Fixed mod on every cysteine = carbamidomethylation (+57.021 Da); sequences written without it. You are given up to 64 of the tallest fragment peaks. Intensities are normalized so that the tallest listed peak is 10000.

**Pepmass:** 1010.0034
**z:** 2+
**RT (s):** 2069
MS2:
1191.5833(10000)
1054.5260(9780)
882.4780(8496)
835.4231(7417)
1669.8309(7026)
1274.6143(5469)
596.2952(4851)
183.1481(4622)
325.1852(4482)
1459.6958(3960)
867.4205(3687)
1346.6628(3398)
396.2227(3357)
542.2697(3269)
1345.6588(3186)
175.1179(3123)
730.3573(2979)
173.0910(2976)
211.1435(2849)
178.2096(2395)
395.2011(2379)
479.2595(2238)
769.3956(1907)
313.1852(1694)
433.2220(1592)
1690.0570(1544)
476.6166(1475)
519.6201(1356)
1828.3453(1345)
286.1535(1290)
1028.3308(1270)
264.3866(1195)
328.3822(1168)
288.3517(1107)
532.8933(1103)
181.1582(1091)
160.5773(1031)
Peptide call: TAIPINAM(ox)HGDLQVFGYR (almost certain)
Mods: oxidation on M8 | Elemental formula: C90H139N25O26S | Error: -6.0 ppm | Backbone bonds with an ion: 9 of 17 | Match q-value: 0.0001 | Precursor neutral mass: 2017.992 Da | Order not fixed by the main ion series: T1-A2, P4-M8, G10-D11, Q13-V14, G16-Y17
What each peak is: {"b(2)": 173.0910, "y(1)": 175.1179, "internal IP-CO": 183.1481, "internal IP": 211.1435, "internal PIN": 325.1852, "y(3)": 395.2011, "internal PINA": 396.2227, "y(4)": 542.2697, "y(10)++": 596.2952, "y(6)": 769.3956, "y(15)-CH4SO++": 835.4231, "y(15)++": 867.4205, "y(7)": 882.4780, "y(9)": 1054.5260, "y(10)": 1191.5833, "y(11)-CH4SO": 1274.6143, "y(12)-CH4SO": 1345.6588, "y(12)-CH4SO isotope": 1346.6628, "y(13)-CH4SO": 1459.6958, "y(15)-CH4SO": 1669.8309}

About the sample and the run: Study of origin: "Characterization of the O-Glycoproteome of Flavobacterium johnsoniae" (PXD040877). Organism(s): Flavobacterium johnsoniae UW101. Sample conditions: strain: UW101; material: soluble fraction; extract: SDS-PAGE gel bands, trypsin digest. The protease here was trypsin. The instrument in this experiment was Orbitrap Fusion Lumos.